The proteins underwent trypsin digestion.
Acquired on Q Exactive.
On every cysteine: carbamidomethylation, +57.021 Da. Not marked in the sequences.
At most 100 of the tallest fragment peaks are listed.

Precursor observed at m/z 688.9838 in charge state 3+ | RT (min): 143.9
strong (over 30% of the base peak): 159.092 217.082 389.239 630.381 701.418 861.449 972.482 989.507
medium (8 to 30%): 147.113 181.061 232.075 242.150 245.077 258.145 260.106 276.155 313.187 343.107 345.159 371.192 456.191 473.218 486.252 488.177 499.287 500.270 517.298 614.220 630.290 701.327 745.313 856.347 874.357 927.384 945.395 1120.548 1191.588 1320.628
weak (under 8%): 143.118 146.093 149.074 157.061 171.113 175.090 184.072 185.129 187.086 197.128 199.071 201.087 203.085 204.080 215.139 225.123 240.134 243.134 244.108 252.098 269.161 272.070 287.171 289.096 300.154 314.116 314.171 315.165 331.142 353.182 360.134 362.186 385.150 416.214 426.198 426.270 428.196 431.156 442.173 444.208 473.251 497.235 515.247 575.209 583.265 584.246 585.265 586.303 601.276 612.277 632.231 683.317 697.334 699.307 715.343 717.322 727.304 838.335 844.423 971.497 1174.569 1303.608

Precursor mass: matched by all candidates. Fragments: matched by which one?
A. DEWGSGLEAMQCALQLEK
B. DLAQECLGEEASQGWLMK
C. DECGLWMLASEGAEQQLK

A fits best. Tally of matched b and y ions: 19 for A, 2 for B and 4 for C.

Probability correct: 0.99
Interpreted peaks: y1 (147.113), y2 (276.155), y3 (389.239), y4 (517.298), y5 (630.381), y6 (701.418), y7 (861.449), y8 (989.507), y9 (1120.548), y10 (1191.588), y11 (1320.628), b2 (245.077), b3 (431.156), b4 (488.177), b5 (575.209), b6 (632.231), b7 (745.313), b8 (874.357), b9 (945.395), y2-H2O (258.145), y4-H2O (499.287), y4-NH3 (500.270), y7-NH3 (844.423), y8-H2O (971.497), y8-NH3 (972.482), y8-H2O++ (486.252), y10-NH3 (1174.569), y11-NH3 (1303.608), b6-H2O (614.220), b7-H2O (727.304), b8-H2O (856.347), b9-H2O (927.384), a2 (217.082), a7 (717.322), internal GL-CO (143.118), internal GL (171.113), internal AM-CO (175.090), internal AL (185.129), internal EA (201.087), internal AM (203.085), internal CA-CO (204.080), internal LE-CO (215.139), internal LE-H2O (225.123), internal CA (232.075), internal LQ (242.150), internal LE (243.134), internal WG (244.108), internal MQ (260.106), internal QC (289.096), internal GLE (300.154), internal ALQ (313.187), internal LEA (314.171), internal GSGL (315.165), internal WGS (331.142), internal CAL (345.159), internal QLE-H2O (353.182), internal QCA (360.134), internal QLE (371.192), internal ALQL (426.270), internal QCAL (473.218), W immonium (159.092)